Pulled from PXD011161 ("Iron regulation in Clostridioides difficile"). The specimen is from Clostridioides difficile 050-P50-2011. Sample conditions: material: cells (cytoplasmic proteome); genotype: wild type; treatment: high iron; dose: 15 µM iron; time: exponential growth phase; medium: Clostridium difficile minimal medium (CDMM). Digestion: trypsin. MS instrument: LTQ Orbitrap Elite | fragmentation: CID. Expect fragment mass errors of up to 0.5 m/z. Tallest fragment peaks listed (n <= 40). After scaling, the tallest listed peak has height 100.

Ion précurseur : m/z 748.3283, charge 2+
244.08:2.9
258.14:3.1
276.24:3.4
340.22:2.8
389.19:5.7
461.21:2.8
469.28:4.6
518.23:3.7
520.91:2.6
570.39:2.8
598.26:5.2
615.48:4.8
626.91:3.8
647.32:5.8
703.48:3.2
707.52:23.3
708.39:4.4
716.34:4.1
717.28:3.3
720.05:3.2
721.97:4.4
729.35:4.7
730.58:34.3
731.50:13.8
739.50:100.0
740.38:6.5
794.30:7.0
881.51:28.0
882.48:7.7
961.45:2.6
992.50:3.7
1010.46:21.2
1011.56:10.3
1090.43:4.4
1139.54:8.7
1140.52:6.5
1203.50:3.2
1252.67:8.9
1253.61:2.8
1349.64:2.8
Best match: QDLEESM(+15.99)EEIEK, probability 99%
Formula: C60H98N14O28S | Calculated monoisotopic mass: 1494.6396 Da | Precursor error: +1.7 ppm | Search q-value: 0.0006 | Protein's organism: Clostridioides difficile
Annotation: 244.08 -> b2, 258.14 -> y2-H2O, 276.24 -> y2, 340.22 -> b3-NH3, 389.19 -> y3, 469.28 -> b4-NH3, 518.23 -> y4, 570.39 -> y9++, 598.26 -> b5-NH3, 615.48 -> b5, 626.91 -> y10++, 647.32 -> y5, 739.50 -> precursor-H2O++, 794.30 -> y6, 881.51 -> y7, 882.48 -> y7 isotope, 961.45 -> b8-NH3, 992.50 -> y8-H2O, 1010.46 -> y8, 1011.56 -> y8 isotope, 1090.43 -> b9-NH3, 1139.54 -> y9, 1140.52 -> y9 isotope, 1203.50 -> b10-NH3, 1252.67 -> y10, 1253.61 -> y10 isotope